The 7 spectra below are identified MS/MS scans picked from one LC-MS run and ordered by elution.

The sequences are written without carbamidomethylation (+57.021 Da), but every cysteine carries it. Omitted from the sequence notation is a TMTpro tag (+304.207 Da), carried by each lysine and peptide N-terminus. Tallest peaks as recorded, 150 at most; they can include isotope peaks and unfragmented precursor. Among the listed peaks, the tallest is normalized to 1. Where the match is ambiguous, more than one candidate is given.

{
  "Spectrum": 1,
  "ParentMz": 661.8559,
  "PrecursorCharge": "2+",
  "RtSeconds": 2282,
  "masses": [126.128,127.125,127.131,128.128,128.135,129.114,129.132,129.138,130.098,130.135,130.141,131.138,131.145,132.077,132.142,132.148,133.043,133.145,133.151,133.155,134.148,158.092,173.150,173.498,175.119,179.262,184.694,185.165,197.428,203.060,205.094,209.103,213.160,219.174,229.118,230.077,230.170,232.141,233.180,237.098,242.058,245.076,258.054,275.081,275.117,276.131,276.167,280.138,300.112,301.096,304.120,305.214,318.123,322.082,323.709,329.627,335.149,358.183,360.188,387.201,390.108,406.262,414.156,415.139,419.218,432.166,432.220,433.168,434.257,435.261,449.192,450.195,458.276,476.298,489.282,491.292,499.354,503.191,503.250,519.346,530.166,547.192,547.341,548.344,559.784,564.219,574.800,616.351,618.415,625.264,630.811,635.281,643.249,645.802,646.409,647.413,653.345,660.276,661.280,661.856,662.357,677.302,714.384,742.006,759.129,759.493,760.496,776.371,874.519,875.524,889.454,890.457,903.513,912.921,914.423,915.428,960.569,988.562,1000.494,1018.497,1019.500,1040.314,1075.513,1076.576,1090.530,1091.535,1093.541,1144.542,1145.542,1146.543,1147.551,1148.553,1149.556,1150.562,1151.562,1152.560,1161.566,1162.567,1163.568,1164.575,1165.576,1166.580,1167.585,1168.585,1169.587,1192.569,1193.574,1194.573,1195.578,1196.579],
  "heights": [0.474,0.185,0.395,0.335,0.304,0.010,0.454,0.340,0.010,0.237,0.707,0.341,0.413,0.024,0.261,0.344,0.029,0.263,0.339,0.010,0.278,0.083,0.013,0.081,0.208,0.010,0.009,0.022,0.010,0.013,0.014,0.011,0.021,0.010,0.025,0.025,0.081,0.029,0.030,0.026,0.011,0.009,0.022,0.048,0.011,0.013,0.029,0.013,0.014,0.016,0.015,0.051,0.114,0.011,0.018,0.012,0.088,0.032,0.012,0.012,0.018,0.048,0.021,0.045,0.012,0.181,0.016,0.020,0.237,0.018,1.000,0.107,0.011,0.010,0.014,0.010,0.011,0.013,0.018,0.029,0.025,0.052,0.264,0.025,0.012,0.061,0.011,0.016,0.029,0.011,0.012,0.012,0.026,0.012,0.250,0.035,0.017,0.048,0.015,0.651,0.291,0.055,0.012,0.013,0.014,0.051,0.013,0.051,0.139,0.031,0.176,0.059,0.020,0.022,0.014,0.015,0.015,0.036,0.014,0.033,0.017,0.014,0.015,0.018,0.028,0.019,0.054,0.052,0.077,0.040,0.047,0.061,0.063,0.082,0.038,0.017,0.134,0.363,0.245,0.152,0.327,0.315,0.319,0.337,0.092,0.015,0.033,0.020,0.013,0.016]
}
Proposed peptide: ELVLDNCR
Certainty: 0.99
Could also be: -
Mass error: -0.9 ppm
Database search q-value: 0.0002
Observed mass: 1321.697 Da
Assigned peaks: [(175.119, "y1"), (335.149, "y2"), (449.192, "y3"), (564.219, "y4"), (677.302, "y5"), (776.371, "y6"), (889.454, "y7"), (434.257, "b1"), (547.341, "b2"), (646.409, "b3"), (759.493, "b4"), (874.519, "b5"), (988.562, "b6"), (158.092, "y1-NH3"), (318.123, "y2-NH3"), (432.166, "y3-NH3"), (547.192, "y4-NH3"), (406.262, "a1"), (519.346, "a2"), (618.415, "a3"), (960.569, "a6"), (653.345, "precursor-NH3²⁺"), (661.856, "precursor²⁺"), (185.165, "internal LV-CO"), (213.160, "internal LV"), (229.118, "internal LD"), (230.077, "internal DN"), (275.081, "internal NC"), (390.108, "internal DNC"), (503.191, "internal LDNC"), (129.114, "immonium R"), (133.043, "immonium C(cam)"), (305.214, "tag ion"), (126.128, "reporter ion"), (127.125, "reporter ion"), (127.131, "reporter ion"), (128.128, "reporter ion"), (128.135, "reporter ion"), (129.132, "reporter ion"), (129.138, "reporter ion"), (130.135, "reporter ion"), (130.141, "reporter ion"), (131.138, "reporter ion"), (131.145, "reporter ion"), (132.142, "reporter ion"), (132.148, "reporter ion"), (133.145, "reporter ion"), (133.151, "reporter ion"), (133.155, "reporter ion"), (134.148, "reporter ion"), (433.168, "y3-NH3 M+1"), (435.261, "b1 M+1"), (450.195, "y3 M+1"), (548.344, "b2 M+1"), (647.413, "b3 M+1"), (662.357, "precursor²⁺ M+1"), (760.496, "b4 M+1"), (875.524, "b5 M+1"), (890.457, "y7 M+1")]

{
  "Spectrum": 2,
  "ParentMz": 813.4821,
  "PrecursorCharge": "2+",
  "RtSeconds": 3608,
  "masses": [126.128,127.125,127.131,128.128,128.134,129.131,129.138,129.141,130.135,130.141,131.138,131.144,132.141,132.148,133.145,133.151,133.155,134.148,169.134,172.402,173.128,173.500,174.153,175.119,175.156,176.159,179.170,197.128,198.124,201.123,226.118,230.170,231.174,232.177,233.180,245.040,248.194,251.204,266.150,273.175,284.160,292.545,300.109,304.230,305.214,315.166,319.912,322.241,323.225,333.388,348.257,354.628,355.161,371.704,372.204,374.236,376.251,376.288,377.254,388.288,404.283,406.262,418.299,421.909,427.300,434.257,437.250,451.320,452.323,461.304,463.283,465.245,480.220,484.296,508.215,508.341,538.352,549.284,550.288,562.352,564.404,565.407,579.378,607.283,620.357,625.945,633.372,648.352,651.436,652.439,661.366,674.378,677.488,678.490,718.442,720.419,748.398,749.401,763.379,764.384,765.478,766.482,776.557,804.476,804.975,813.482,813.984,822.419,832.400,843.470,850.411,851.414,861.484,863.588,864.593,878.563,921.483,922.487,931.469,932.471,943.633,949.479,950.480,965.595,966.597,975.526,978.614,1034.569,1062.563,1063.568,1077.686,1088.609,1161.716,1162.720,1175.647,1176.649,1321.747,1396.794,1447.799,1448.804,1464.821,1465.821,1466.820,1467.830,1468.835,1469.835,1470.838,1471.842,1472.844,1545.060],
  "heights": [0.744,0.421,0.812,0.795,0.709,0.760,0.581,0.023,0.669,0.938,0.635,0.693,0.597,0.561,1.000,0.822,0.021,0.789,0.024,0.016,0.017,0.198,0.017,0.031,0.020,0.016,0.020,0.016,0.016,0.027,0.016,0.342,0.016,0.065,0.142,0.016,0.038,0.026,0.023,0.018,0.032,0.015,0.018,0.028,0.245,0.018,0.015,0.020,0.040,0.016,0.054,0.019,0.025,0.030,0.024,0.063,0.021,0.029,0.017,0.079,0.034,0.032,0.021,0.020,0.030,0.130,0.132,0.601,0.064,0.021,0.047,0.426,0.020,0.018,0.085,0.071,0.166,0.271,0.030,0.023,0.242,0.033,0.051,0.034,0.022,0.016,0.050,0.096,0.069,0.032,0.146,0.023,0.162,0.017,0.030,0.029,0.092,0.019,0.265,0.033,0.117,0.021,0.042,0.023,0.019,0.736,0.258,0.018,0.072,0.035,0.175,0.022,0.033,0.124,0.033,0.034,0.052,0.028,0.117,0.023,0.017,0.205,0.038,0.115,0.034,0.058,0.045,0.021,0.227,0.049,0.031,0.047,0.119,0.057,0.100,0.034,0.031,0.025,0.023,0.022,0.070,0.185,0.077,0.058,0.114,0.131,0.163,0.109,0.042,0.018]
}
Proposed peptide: CPVSINLSK
Certainty: 0.99
Could also be: -
Mass error: +1.8 ppm
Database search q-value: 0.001
Observed mass: 1624.950 Da
Assigned peaks: [(451.320, "y1"), (538.352, "y2"), (651.436, "y3"), (765.478, "y4"), (878.563, "y5"), (965.595, "y6"), (1161.716, "y8"), (465.245, "b1"), (661.366, "b3"), (748.398, "b4"), (861.484, "b5"), (975.526, "b6"), (1088.609, "b7"), (1175.647, "b8"), (374.236, "y4-H2O²⁺"), (843.470, "b5-H2O"), (437.250, "a1"), (633.372, "a3"), (804.476, "precursor-H2O²⁺"), (813.482, "precursor²⁺"), (266.150, "internal PVS-H2O"), (284.160, "internal PVS"), (315.166, "internal SIN"), (305.214, "tag ion"), (126.128, "reporter ion"), (127.125, "reporter ion"), (127.131, "reporter ion"), (128.128, "reporter ion"), (128.134, "reporter ion"), (129.131, "reporter ion"), (129.138, "reporter ion"), (129.141, "reporter ion"), (130.135, "reporter ion"), (130.141, "reporter ion"), (131.138, "reporter ion"), (131.144, "reporter ion"), (132.141, "reporter ion"), (132.148, "reporter ion"), (133.145, "reporter ion"), (133.151, "reporter ion"), (133.155, "reporter ion"), (134.148, "reporter ion"), (452.323, "y1 M+1"), (652.439, "y3 M+1"), (749.401, "b4 M+1"), (766.482, "y4 M+1"), (804.975, "precursor-H2O²⁺ M+1"), (813.984, "precursor²⁺ M+1"), (966.597, "y6 M+1"), (1162.720, "y8 M+1"), (1176.649, "b8 M+1")]

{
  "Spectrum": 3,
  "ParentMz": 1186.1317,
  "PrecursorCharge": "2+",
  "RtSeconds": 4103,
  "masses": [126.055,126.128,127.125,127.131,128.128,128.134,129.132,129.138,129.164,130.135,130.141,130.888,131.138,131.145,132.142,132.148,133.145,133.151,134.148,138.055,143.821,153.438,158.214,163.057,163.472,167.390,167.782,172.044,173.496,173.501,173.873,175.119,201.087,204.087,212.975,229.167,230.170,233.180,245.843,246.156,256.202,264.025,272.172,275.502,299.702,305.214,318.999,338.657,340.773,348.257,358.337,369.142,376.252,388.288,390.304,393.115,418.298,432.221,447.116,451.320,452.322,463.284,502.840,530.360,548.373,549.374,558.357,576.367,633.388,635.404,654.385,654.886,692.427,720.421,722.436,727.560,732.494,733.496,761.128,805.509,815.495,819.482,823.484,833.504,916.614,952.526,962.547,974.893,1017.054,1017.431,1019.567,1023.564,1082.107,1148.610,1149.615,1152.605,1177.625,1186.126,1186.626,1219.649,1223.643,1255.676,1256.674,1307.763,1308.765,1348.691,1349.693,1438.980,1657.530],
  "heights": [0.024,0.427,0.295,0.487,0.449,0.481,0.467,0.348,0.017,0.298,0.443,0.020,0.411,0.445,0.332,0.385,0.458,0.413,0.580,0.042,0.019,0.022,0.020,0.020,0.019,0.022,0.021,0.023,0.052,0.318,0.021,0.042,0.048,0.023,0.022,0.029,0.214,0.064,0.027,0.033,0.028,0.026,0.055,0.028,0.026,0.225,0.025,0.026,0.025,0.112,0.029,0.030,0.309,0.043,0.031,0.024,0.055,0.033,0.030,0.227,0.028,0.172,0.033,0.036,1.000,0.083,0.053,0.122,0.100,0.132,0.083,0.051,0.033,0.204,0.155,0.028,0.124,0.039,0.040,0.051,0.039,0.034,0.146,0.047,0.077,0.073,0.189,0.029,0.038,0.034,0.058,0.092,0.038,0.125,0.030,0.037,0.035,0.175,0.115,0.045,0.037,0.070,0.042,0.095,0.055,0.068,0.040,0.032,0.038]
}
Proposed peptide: ASLGSLEGEAEAETSSPK
Certainty: 0.99
Could also be: -
Mass error: +3.2 ppm
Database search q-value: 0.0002
Observed mass: 2370.249 Da
Assigned peaks: [(451.320, "y1"), (548.373, "y2"), (635.404, "y3"), (722.436, "y4"), (823.484, "y5"), (952.526, "y6"), (1023.564, "y7"), (1152.605, "y8"), (1223.643, "y9"), (376.252, "b1"), (463.284, "b2"), (576.367, "b3"), (633.388, "b4"), (720.421, "b5"), (833.504, "b6"), (962.547, "b7"), (1019.567, "b8"), (1148.610, "b9"), (1219.649, "b10"), (1348.691, "b11"), (530.360, "y2-H2O"), (558.357, "b3-H2O"), (815.495, "b6-H2O"), (348.257, "a1"), (692.427, "a5"), (805.509, "a6"), (1186.126, "precursor²⁺"), (201.087, "internal EA"), (305.214, "tag ion"), (126.128, "reporter ion"), (127.125, "reporter ion"), (127.131, "reporter ion"), (128.128, "reporter ion"), (128.134, "reporter ion"), (129.132, "reporter ion"), (129.138, "reporter ion"), (130.135, "reporter ion"), (130.141, "reporter ion"), (131.138, "reporter ion"), (131.145, "reporter ion"), (132.142, "reporter ion"), (132.148, "reporter ion"), (133.145, "reporter ion"), (133.151, "reporter ion"), (134.148, "reporter ion"), (452.322, "y1 M+1"), (549.374, "y2 M+1"), (1149.615, "b9 M+1"), (1186.626, "precursor²⁺ M+1"), (1349.693, "b11 M+1")]

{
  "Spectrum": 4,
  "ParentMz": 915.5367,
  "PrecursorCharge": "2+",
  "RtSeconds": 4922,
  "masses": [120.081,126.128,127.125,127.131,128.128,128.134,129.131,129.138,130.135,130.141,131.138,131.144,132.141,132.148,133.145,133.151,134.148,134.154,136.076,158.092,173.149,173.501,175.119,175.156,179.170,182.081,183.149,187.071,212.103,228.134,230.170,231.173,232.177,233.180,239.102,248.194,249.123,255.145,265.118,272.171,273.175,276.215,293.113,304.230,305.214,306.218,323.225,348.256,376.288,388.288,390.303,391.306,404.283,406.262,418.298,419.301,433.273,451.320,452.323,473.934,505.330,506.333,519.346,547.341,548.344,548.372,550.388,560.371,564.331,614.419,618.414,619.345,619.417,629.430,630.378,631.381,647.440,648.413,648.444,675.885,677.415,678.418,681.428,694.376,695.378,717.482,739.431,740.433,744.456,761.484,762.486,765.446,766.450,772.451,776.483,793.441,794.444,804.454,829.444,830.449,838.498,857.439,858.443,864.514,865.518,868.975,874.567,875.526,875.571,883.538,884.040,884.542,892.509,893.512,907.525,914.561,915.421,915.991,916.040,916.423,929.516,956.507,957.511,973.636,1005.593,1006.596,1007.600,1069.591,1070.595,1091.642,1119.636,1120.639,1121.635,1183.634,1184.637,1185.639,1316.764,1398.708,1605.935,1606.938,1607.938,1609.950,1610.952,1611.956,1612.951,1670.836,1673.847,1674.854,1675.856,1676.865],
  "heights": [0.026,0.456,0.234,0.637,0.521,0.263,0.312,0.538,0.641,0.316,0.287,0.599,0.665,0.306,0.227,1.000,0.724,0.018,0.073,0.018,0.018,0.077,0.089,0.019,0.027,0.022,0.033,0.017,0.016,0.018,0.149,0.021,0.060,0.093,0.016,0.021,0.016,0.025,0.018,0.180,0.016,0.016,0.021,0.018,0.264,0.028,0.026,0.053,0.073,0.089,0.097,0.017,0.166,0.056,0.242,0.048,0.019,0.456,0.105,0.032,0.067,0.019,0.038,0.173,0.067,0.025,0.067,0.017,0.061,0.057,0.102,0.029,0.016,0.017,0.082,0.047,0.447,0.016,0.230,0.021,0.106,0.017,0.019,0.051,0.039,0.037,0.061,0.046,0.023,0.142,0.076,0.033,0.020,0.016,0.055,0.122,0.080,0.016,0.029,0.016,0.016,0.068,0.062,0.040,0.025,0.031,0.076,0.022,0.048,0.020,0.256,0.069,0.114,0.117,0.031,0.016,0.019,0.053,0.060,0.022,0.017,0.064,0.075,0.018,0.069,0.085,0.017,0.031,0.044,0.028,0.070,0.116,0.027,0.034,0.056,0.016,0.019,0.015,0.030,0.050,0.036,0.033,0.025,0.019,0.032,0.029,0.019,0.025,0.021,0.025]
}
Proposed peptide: LEM[Oxidation]YVLNPVK
Certainty: 0.99
Could also be: -
Mass error: -1.6 ppm
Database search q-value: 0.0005
Observed mass: 1829.059 Da
Assigned peaks: [(451.320, "y1"), (550.388, "y2"), (647.440, "y3"), (761.484, "y4"), (874.567, "y5"), (973.636, "y6"), (418.298, "b1"), (547.341, "b2"), (694.376, "b3"), (857.439, "b4"), (956.507, "b5"), (1069.591, "b6"), (1183.634, "b7"), (629.430, "y3-H2O"), (744.456, "y4-NH3"), (630.378, "b3-CH4SO"), (793.441, "b4-CH4SO"), (892.509, "b5-CH4SO"), (1005.593, "b6-CH4SO"), (1119.636, "b7-CH4SO"), (390.303, "a1"), (519.346, "a2"), (829.444, "a4"), (883.538, "precursor-CH4SO²⁺"), (136.076, "immonium Y"), (305.214, "tag ion"), (126.128, "reporter ion"), (127.125, "reporter ion"), (127.131, "reporter ion"), (128.128, "reporter ion"), (128.134, "reporter ion"), (129.131, "reporter ion"), (129.138, "reporter ion"), (130.135, "reporter ion"), (130.141, "reporter ion"), (131.138, "reporter ion"), (131.144, "reporter ion"), (132.141, "reporter ion"), (132.148, "reporter ion"), (133.145, "reporter ion"), (133.151, "reporter ion"), (134.148, "reporter ion"), (134.154, "reporter ion"), (306.218, "tag ion M+1"), (391.306, "a1 M+1"), (419.301, "b1 M+1"), (452.323, "y1 M+1"), (548.344, "b2 M+1"), (631.381, "b3-CH4SO M+1"), (648.444, "y3 M+1"), (695.378, "b3 M+1"), (762.486, "y4 M+1"), (794.444, "b4-CH4SO M+1"), (830.449, "a4 M+1"), (858.443, "b4 M+1"), (875.571, "y5 M+1"), (893.512, "b5-CH4SO M+1"), (957.511, "b5 M+1"), (1006.596, "b6-CH4SO M+1"), (1007.600, "b6-CH4SO M+2")]

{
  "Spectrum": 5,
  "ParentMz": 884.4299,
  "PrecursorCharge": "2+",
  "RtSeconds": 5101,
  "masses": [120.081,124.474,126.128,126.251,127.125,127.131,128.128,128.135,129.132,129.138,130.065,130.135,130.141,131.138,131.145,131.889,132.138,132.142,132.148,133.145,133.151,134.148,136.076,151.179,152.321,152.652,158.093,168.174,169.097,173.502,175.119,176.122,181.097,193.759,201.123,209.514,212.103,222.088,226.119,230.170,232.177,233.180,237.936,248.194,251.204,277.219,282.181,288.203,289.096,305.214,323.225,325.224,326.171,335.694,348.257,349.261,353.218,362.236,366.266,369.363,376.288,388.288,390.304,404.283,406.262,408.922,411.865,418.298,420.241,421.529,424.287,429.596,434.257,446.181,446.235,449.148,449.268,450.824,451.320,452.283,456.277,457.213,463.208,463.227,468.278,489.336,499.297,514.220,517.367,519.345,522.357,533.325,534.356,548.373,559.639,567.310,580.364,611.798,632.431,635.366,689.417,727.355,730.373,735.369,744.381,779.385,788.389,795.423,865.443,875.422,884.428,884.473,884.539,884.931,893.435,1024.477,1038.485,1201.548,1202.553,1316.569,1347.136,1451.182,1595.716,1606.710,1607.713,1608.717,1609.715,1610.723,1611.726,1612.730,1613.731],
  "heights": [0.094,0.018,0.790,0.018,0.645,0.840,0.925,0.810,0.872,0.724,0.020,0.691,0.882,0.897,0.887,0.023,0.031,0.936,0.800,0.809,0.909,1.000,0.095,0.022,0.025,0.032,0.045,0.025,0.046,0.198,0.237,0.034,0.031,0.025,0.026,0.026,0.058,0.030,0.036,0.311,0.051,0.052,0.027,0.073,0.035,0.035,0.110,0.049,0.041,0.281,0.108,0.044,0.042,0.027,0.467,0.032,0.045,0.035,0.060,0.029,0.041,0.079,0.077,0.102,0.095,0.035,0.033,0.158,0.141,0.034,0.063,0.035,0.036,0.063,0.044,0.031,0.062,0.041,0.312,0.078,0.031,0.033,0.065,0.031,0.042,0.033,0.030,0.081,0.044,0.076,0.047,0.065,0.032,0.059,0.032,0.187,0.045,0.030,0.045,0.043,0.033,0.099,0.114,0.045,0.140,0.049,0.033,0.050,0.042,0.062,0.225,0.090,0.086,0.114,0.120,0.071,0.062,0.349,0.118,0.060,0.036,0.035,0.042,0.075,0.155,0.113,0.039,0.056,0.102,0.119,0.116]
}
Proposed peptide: FDYYMPAIAGCR
Certainty: 0.99
Could also be: -
Mass error: +0.4 ppm
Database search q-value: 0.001
Observed mass: 1766.845 Da
Assigned peaks: [(175.119, "y1"), (463.208, "y4"), (744.381, "y7"), (875.422, "y8"), (1038.485, "y9"), (1201.548, "y10"), (1316.569, "y11"), (452.283, "b1"), (567.310, "b2"), (730.373, "b3"), (893.435, "b4"), (1024.477, "b5"), (158.093, "y1-NH3"), (446.181, "y4-NH3"), (727.355, "y7-NH3"), (424.287, "a1"), (865.443, "a4"), (884.428, "precursor²⁺"), (282.181, "internal PAI"), (289.096, "internal AGC"), (353.218, "internal PAIA"), (120.081, "immonium F"), (136.076, "immonium Y"), (305.214, "tag ion"), (126.128, "reporter ion"), (127.125, "reporter ion"), (127.131, "reporter ion"), (128.128, "reporter ion"), (128.135, "reporter ion"), (129.132, "reporter ion"), (129.138, "reporter ion"), (130.135, "reporter ion"), (130.141, "reporter ion"), (131.138, "reporter ion"), (131.145, "reporter ion"), (132.138, "reporter ion"), (132.142, "reporter ion"), (132.148, "reporter ion"), (133.145, "reporter ion"), (133.151, "reporter ion"), (134.148, "reporter ion"), (176.122, "y1 M+1"), (884.931, "precursor²⁺ M+1"), (1202.553, "y10 M+1")]

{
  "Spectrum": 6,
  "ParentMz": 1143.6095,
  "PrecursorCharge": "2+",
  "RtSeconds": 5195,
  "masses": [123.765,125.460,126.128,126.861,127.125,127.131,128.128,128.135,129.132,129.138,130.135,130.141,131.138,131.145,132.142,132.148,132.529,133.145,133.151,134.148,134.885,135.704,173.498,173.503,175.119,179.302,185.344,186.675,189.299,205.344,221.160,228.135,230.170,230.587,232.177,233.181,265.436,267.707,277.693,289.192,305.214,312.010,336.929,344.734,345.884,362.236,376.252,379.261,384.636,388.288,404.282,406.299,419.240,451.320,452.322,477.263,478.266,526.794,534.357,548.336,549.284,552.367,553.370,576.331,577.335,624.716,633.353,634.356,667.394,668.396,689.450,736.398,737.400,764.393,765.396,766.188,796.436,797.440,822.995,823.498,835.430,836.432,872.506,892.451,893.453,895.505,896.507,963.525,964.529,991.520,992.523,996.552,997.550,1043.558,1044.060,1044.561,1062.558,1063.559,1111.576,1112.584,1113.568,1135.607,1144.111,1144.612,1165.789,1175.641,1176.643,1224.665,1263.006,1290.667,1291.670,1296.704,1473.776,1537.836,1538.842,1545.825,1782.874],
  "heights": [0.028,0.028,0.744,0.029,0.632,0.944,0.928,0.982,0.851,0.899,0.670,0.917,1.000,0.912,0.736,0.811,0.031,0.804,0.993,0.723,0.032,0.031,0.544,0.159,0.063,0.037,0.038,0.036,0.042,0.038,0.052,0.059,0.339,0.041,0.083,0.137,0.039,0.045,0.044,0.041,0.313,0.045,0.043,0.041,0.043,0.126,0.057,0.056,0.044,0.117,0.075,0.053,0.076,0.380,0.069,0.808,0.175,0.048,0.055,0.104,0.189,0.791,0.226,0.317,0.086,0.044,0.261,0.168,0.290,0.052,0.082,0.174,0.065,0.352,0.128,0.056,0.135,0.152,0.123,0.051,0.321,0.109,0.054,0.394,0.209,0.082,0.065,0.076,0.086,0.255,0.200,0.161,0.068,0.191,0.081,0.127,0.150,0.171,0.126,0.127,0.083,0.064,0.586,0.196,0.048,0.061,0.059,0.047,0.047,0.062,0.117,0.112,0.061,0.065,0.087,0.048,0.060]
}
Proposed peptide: GDVGMAGVAIDTVEDTK
Certainty: 0.99
Could also be: -
Mass error: -1.1 ppm
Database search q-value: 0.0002
Observed mass: 2285.204 Da
Assigned peaks: [(451.320, "y1"), (552.367, "y2"), (667.394, "y3"), (796.436, "y4"), (895.505, "y5"), (996.552, "y6"), (1111.576, "y7"), (1224.665, "y8"), (362.236, "b1"), (477.263, "b2"), (576.331, "b3"), (633.353, "b4"), (764.393, "b5"), (835.430, "b6"), (892.451, "b7"), (991.520, "b8"), (1062.558, "b9"), (1175.641, "b10"), (1290.667, "b11"), (534.357, "y2-H2O"), (548.336, "a3"), (736.398, "a5"), (963.525, "a8"), (228.135, "internal AGV"), (305.214, "tag ion"), (126.128, "reporter ion"), (127.125, "reporter ion"), (127.131, "reporter ion"), (128.128, "reporter ion"), (128.135, "reporter ion"), (129.132, "reporter ion"), (129.138, "reporter ion"), (130.135, "reporter ion"), (130.141, "reporter ion"), (131.138, "reporter ion"), (131.145, "reporter ion"), (132.142, "reporter ion"), (132.148, "reporter ion"), (133.145, "reporter ion"), (133.151, "reporter ion"), (134.148, "reporter ion"), (452.322, "y1 M+1"), (478.266, "b2 M+1"), (553.370, "y2 M+1"), (577.335, "b3 M+1"), (634.356, "b4 M+1"), (668.396, "y3 M+1"), (737.400, "a5 M+1"), (765.396, "b5 M+1"), (836.432, "b6 M+1"), (893.453, "b7 M+1"), (896.507, "y5 M+1"), (964.529, "a8 M+1"), (992.523, "b8 M+1"), (997.550, "y6 M+1"), (1063.559, "b9 M+1"), (1112.584, "y7 M+1"), (1176.643, "b10 M+1")]

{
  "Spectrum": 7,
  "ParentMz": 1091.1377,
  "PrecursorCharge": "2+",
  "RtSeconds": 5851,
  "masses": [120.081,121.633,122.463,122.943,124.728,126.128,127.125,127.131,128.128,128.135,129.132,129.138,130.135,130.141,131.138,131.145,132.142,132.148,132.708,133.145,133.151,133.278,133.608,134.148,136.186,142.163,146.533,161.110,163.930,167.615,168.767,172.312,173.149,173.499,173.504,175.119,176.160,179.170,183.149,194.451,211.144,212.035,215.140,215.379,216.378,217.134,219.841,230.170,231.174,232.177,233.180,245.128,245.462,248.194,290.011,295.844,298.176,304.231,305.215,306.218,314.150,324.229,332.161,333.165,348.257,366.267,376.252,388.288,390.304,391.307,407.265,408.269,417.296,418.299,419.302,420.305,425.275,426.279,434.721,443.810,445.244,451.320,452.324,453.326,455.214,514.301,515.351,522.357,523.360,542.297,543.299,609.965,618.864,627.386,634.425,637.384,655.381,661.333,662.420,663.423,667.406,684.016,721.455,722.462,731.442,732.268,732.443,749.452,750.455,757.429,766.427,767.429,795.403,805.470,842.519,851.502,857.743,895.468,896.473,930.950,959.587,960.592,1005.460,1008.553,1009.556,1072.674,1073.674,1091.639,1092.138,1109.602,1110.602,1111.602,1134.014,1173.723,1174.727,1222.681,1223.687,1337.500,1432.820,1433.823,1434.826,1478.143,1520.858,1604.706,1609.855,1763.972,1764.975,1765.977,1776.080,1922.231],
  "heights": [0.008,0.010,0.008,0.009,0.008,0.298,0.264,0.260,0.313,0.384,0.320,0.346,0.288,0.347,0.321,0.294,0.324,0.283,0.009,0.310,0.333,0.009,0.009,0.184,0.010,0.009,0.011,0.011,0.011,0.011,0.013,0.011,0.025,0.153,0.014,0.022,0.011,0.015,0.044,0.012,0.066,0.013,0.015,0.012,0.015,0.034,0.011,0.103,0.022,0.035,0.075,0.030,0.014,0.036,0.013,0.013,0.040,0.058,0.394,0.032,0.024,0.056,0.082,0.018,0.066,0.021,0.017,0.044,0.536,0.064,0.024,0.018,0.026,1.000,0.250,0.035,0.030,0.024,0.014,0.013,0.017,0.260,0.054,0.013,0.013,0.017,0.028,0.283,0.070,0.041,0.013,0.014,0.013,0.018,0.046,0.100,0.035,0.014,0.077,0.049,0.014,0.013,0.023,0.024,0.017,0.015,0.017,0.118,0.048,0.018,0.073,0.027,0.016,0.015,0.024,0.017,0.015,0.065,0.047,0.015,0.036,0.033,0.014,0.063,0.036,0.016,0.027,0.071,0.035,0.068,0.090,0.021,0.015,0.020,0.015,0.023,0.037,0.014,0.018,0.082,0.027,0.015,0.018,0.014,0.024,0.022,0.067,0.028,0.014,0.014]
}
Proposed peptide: LPFSPIITLEEDAK
Certainty: 0.99
Could also be: -
Mass error: +0.9 ppm
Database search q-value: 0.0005
Observed mass: 2180.261 Da
Assigned peaks: [(451.320, "y1"), (522.357, "y2"), (637.384, "y3"), (766.427, "y4"), (895.468, "y5"), (1008.553, "y6"), (1109.602, "y7"), (1222.681, "y8"), (1432.820, "y10"), (1763.972, "y13"), (418.299, "b1"), (515.351, "b2"), (662.420, "b3"), (749.452, "b4"), (959.587, "b6"), (1072.674, "b7"), (1173.723, "b8"), (731.442, "b4-H2O"), (390.304, "a1"), (634.425, "a3"), (721.455, "a4"), (183.149, "internal PI-CO"), (211.144, "internal PI"), (215.140, "internal IT"), (217.134, "internal PF-CO"), (245.128, "internal PF"), (298.176, "internal SPI"), (314.150, "internal PFS-H2O"), (324.229, "internal PII"), (332.161, "internal PFS"), (425.275, "internal PIIT"), (445.244, "internal FSPI"), (542.297, "internal PFSPI"), (655.381, "internal PFSPII"), (667.406, "internal PIITLE"), (120.081, "immonium F"), (305.215, "tag ion"), (126.128, "reporter ion"), (127.125, "reporter ion"), (127.131, "reporter ion"), (128.128, "reporter ion"), (128.135, "reporter ion"), (129.132, "reporter ion"), (129.138, "reporter ion"), (130.135, "reporter ion"), (130.141, "reporter ion"), (131.138, "reporter ion"), (131.145, "reporter ion"), (132.142, "reporter ion"), (132.148, "reporter ion"), (133.145, "reporter ion"), (133.151, "reporter ion"), (134.148, "reporter ion"), (306.218, "tag ion M+1"), (333.165, "internal PFS M+1"), (391.307, "a1 M+1"), (419.302, "b1 M+1"), (420.305, "b1 M+2"), (452.324, "y1 M+1"), (453.326, "y1 M+2"), (523.360, "y2 M+1"), (543.299, "internal PFSPI M+1"), (663.423, "b3 M+1"), (750.455, "b4 M+1"), (767.429, "y4 M+1"), (896.473, "y5 M+1"), (960.592, "b6 M+1"), (1009.556, "y6 M+1"), (1110.602, "y7 M+1"), (1111.602, "y7 M+2"), (1174.727, "b8 M+1")]

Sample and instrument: Sample source (organism): Rattus norvegicus. Proteins were digested with trypsin. Which instrument and fragmentation? Orbitrap Fusion and HCD.